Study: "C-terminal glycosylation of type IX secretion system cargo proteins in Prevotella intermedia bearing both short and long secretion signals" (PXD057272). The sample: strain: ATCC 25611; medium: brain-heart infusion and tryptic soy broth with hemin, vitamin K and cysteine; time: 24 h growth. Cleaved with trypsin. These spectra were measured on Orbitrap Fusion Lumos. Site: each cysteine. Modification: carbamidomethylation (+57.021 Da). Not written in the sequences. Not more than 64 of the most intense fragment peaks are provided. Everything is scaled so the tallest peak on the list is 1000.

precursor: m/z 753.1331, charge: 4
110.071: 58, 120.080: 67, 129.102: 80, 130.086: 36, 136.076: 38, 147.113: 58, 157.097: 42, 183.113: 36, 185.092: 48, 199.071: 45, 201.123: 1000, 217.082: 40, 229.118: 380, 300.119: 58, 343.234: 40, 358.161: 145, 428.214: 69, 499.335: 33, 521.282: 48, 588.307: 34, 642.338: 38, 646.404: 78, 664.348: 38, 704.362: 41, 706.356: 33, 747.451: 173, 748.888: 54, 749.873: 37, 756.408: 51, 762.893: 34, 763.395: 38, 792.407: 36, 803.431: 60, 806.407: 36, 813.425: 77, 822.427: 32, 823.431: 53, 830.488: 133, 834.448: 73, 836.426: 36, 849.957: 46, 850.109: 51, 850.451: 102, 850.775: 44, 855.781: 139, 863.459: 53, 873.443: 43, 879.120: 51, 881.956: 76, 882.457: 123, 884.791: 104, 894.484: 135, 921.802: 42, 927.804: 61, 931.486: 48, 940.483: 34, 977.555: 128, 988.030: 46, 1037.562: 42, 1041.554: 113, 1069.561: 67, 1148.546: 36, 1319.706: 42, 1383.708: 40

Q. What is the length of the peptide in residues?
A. Residues: 25.

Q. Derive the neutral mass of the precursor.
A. The calculation (m/z − 1.00728) × 4 returns 3008.503 Da.

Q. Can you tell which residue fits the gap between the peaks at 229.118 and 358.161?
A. They sit 129.043 apart, and that matches glutamate (E) (residue mass 129.043).

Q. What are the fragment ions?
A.
- 201.123: a2
- 229.118: b2
- 747.451: y6
- 358.161: b3
- 855.781: y21^3+
- 894.484: y7
- 830.488: y7-CH4SO
- 977.555: y8-CH4SO
- 882.457: y14^2+ isotope
- 1041.554: y8
- 884.791: y22^3+
- 129.102: y1-H2O
- 646.404: y5
- 813.425: y13^2+
- 881.956: y14^2+
- 428.214: internal-PSDK
- 1069.561: y17^2+
- 120.080: immonium F
- 927.804: y23^3+
- 147.113: y1
- 300.119: internal-PSD
- 110.071: immonium H
- 823.431: y20^3+
- 756.408: y12^2+
- 521.282: y8^2+
- 185.092: internal-SP
- 931.486: y15^2+
- 988.030: y16^2+
- 849.957: y14-CH4SO^2+
- 199.071: internal-ES-H2O
- 873.443: y14-NH3^2+
- 157.097: internal-SP-CO
- 1319.706: y11-CH4SO
- 1037.562: y17-CH4SO^2+
- 704.362: internal-PSDKYL
- 217.082: internal-ES
- 343.234: y3
- 1383.708: y11
- 136.076: immonium Y
- 130.086: y1-NH3
- 1148.546: b10
- 588.307: y14^3+
- 499.335: y4

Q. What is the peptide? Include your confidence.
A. DLESPSDKYLVHNKDNIFM(ox)TFRPVK, probability 0.99

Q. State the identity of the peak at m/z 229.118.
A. The peak at m/z 229.118 is assigned to b2, which represents the first 2 residues (DL), charge 1+.

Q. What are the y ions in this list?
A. y1, y3, y4, y5, y6, y7, y8, y11, y12, y13, y14, y15, y16, y17, y20, y21, y22 and y23.